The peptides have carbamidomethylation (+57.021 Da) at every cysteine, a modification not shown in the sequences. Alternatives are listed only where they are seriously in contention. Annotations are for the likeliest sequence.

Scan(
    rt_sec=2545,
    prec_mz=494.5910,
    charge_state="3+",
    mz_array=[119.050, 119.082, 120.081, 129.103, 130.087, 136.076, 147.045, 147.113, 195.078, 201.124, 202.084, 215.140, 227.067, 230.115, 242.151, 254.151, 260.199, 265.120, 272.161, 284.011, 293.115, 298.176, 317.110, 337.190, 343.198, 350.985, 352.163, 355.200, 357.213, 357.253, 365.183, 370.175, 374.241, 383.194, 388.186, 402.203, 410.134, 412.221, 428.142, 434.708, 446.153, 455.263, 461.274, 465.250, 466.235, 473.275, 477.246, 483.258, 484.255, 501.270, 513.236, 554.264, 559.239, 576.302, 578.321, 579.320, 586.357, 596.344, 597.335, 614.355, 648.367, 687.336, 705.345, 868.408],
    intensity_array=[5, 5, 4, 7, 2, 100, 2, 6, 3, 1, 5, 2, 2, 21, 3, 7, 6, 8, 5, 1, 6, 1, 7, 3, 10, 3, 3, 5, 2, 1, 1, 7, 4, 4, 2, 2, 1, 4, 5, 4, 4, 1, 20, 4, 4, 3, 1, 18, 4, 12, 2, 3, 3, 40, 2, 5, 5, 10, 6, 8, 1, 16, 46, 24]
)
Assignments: 147.11 y1 +K; 260.20 y2 +I; 374.24 y3 +N; 461.27 y4 +S; 576.30 y5 +D; 705.35 y6 +E; 868.41 y7 +Y; 434.71 y7++; 230.12 b2 +TQ; 343.20 b3 +L; 501.27 b5 +SA; 614.36 b6 +L; 129.10 y1-H2O; 130.09 y1-NH3; 357.21 y3-NH3; 687.34 y6-H2O; 412.22 b4-H2O; 483.26 b5-H2O; 596.34 b6-H2O; 473.28 a5; 586.36 a6; 201.12 internal LS; 202.08 internal SN; 242.15 internal QL; 254.15 internal LSA-H2O; 265.12 internal YE-CO; 272.16 internal LSA; 293.12 internal YE; 317.11 internal DSN; 446.15 internal EDSN; 136.08 imm(Y)
Potential peptides:
- TQLSALYEDSNIK (confidence 99%)
PTMs: none
Elemental formula: C64H104N16O24
Calculated mass: 1480.7409 Da
Error: +6.9 ppm
Matched intensity: 81%
Bond coverage: 10 of 12
Species: Homo sapiens
Stretches of unproven order: T1-Q2, S4-A5

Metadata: Material from Homo sapiens was analysed. The protein sample was treated with trypsin for digestion. The method of fragmentation was HCD.